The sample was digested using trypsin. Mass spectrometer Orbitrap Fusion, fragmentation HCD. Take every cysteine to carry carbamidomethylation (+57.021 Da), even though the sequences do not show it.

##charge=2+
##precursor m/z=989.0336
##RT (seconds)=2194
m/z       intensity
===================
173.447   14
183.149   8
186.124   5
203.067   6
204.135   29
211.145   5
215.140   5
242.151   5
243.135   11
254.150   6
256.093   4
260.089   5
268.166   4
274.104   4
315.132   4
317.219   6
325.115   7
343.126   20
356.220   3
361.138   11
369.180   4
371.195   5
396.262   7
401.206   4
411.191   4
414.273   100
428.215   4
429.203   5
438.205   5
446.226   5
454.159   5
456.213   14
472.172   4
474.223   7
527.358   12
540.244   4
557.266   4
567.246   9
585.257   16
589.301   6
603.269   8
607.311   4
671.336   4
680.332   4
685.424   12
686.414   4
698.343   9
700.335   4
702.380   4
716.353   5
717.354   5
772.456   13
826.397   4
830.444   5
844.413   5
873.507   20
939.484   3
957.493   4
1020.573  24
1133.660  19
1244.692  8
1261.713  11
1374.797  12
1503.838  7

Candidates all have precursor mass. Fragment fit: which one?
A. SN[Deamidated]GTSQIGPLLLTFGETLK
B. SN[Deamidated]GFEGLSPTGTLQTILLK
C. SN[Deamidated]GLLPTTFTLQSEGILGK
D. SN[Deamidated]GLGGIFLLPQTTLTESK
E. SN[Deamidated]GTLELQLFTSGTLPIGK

E. b and y ions matched in the spectrum: 3 for A, 2 for B, 4 for C, 2 for D and 20 for E.

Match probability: 98%
Ion assignments: y2 204.135, y3 317.219, y4 414.273, y5 527.358, y7 685.424, y8 772.456, y9 873.507, y10 1020.573, y11 1133.660, y12 1261.713, y13 1374.797, y14 1503.838, b2 203.067, b3 260.089, b4 361.138, b5 474.223, b6 603.269, b7 716.353, b8 844.413, b9 957.493, y2-H2O 186.124, y4-H2O 396.262, y12-NH3 1244.692, b4-H2O 343.126, b5-H2O 456.213, b6-H2O 585.257, b7-H2O 698.343, b8-H2O 826.397, b9-H2O 939.484, a5 446.226, internal-LP-CO 183.149, internal-LP 211.145, internal-TL 215.140, internal-LQ 242.151, internal-LE 243.135, internal-N[Deamidated]GT-H2O 256.093, internal-PIG 268.166, internal-N[Deamidated]GT 274.104, internal-LEL 356.220, internal-ELQ 371.195, internal-GTLE 401.206